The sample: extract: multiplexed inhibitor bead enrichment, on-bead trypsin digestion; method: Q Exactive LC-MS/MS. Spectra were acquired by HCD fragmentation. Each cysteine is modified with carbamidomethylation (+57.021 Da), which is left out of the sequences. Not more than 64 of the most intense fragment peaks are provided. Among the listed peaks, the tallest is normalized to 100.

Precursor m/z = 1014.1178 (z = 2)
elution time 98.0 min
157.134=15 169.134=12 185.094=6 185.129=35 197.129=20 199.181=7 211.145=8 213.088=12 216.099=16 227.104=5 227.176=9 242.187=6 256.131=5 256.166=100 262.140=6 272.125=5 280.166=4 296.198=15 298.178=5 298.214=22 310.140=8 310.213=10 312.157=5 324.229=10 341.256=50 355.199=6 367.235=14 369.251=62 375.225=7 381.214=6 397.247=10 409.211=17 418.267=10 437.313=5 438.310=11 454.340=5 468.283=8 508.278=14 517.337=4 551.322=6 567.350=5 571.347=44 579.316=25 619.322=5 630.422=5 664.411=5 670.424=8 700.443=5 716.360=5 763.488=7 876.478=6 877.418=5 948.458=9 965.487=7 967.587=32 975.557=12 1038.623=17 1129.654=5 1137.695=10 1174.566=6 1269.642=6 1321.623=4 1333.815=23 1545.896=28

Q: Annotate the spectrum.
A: [(157.134, "a2"), (169.134, "internal PV-CO"), (185.094, "internal PS"), (185.129, "b2"), (197.129, "internal PV"), (199.181, "internal II-CO"), (211.145, "internal IP"), (213.088, "internal PD"), (227.176, "internal II"), (242.187, "internal LK"), (256.131, "internal APS"), (256.166, "b3"), (262.140, "y2"), (280.166, "internal PSI-H2O"), (296.198, "internal PVV"), (298.178, "internal PSI"), (298.214, "internal AII"), (310.140, "internal PDP"), (310.213, "internal IVP"), (312.157, "internal DPV"), (324.229, "internal IIP"), (341.256, "a4"), (355.199, "internal VAPS"), (367.235, "internal PVVA"), (369.251, "b4"), (375.225, "y3"), (397.247, "internal PSIV"), (409.211, "internal PDPV"), (438.310, "internal PVLK"), (508.278, "internal PDPVV"), (551.322, "internal PVVAPS"), (571.347, "y5"), (579.316, "internal PDPVVA"), (967.587, "y9"), (1038.623, "y10"), (1137.695, "y11"), (1333.815, "y13"), (1545.896, "y15")]

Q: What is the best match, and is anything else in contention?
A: LAAIIPDPVVAPSIVPVLKD (high)

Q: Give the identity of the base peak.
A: m/z 256.166 is labelled b3, which refers to the first 3 residues (LAA), charge 1+.

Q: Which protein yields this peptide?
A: Cleavage stimulation factor subunit 3 (CSTF3, Q12996), residues 554 to 573.

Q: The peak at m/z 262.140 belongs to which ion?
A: The ion y2 gives the peak at m/z 262.140; it corresponds to the last 2 residues (KD), charge 1+.

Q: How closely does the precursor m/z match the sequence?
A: The calculated m/z is 1014.1112, so the error is +6.5 ppm.